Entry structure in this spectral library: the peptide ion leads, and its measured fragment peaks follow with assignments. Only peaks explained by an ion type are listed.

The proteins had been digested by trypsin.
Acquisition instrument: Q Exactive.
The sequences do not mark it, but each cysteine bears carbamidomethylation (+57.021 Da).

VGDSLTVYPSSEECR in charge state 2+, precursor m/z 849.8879
[864.352,1.000](y7) [1027.422,0.605](y8) [1227.514,0.428](y10) [129.103,0.290](a2) [1126.469,0.222](y9) [173.129,0.128](internal SL-CO) [136.076,0.106](imm. Y) [335.149,0.098](y2)
[201.123,0.084](internal SL) [672.346,0.060](b7) [555.274,0.058](b6-H2O) [464.189,0.056](y3) [260.087,0.056](internal GDS) [272.124,0.053](b3) [341.146,0.047](b4-H2O)
ID confidence: very high